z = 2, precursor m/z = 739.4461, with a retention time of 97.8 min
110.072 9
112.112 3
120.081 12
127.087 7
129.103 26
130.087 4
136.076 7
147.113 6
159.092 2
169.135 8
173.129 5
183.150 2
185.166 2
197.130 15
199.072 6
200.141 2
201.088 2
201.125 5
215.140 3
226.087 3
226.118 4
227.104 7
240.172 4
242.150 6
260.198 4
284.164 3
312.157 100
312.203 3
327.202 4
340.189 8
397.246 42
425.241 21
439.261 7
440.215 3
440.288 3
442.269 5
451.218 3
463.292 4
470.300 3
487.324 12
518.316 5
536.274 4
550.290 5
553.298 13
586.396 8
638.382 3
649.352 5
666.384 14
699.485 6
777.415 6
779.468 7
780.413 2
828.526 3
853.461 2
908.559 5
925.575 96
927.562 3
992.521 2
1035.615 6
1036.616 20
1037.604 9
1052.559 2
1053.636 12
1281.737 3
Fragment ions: a1 = 112.11 | y1-H2O = 129.10 | y1-NH3 = 130.09 | y1 = 147.11 | a2 = 169.14 | b2 = 197.13 | int(QP) = 226.12 | int(PE) = 227.10 | int(IQ) = 242.15 | y2 = 260.20 | a3 = 284.16 | b3 = 312.16 | int(IVN) = 327.20 | int(PEI) = 340.19 | a4 = 397.25 | b4 = 425.24 | int(IVNL) = 440.29 | y8(2+) = 463.29 | y4-NH3 = 470.30 | y4 = 487.32 | y9-H2O(2+) = 518.32 | b5-NH3 = 536.27 | b5 = 553.30 | y5 = 586.40 | int(PEIVNL) = 666.38 | y6 = 699.49 | y7 = 828.53 | y8-NH3 = 908.56 | y8 = 925.58 | y9-H2O = 1035.62 | y9-NH3 = 1036.62 | y9 = 1053.64 | y11 = 1281.74
Putative peptide: (+26)-IGDIQPEIVNLLK, probability 85%
Mods: an acetaldehyde adduct on the N-terminus; Mass error: +15.2 ppm; Matched intensity: 78%; Bond coverage: 10 of 12; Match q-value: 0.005; From protein: Collagen alpha-3(VI) chain isoform X2 (COL6A3, A0A6J0UD58); Location: 1007-1019; Protein's organism: Pogona vitticeps; Measured neutral mass: 1476.878 Da

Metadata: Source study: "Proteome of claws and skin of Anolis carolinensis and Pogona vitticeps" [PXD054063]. Species in the dataset: Anolis carolinensis and Pogona vitticeps. Sample details: material: back skin. Digested with trypsin. Fragmentation by HCD; spectra measured on Orbitrap Exploris 480.